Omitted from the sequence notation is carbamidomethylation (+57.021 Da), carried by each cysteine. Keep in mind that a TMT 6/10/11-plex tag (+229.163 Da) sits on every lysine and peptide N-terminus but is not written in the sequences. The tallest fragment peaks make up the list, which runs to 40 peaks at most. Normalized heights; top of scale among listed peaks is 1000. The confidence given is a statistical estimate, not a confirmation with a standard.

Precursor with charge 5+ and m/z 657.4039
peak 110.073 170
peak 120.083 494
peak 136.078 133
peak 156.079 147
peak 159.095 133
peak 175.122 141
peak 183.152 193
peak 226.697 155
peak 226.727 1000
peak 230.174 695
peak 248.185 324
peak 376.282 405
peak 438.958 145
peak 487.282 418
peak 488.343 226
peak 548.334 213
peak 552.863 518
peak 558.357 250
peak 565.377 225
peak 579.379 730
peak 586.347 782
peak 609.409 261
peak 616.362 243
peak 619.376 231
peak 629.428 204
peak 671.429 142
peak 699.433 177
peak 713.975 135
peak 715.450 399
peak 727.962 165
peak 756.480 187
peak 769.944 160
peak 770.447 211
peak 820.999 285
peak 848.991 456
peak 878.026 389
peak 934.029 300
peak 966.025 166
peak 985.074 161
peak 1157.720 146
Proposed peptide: ILESQKPSLGENVDPIEELKK
Reliability: high, 99%
Next best: none
PTMs: only the fixed ones
Formula: C136[13C]16H256N30[15N]4O44
Theoretical neutral mass: 3281.9258 Da
Precursor mass error: +17.4 ppm
Explained intensity: 41%
Cleavages seen: 12 of 20
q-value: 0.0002
Peak assignments: cleaved tag (230.174) | y1 (376.282) | y7(3+) (438.958) | y4(2+) (488.343) | y10(3+) (548.334) | y5(2+) (552.863) | b6(2+) (579.379) | y6(2+) (609.409) | b8(2+) (671.429) | y8(2+) (715.450) | b9(2+) (727.962) | b10(2+) (756.480) | b11(2+) (820.999) | b12(2+) (878.026) | b14(2+) (985.074)

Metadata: Sample species: Arabidopsis thaliana. Conditions of this sample: material: whole seedlings. Protein digestion was performed with trypsin. The spectra come from Q Exactive, and fragmentation was by HCD.